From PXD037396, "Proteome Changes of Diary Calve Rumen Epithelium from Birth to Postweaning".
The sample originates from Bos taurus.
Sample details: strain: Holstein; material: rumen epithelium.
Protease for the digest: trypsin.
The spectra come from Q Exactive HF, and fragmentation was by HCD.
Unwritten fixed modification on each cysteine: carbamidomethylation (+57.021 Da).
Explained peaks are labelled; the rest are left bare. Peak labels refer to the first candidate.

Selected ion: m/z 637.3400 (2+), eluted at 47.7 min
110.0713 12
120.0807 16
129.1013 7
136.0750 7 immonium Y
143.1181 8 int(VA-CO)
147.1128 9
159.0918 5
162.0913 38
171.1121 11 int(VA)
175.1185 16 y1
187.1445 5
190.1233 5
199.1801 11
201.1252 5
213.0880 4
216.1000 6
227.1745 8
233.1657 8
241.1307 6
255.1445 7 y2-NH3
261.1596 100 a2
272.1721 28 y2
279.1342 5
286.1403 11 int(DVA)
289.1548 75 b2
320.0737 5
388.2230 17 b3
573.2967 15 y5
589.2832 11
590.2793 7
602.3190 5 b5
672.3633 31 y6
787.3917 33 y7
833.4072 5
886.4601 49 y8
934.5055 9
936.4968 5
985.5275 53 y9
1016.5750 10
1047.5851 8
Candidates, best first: {"(+26.02)-VYVVDVATEPR": "80%"}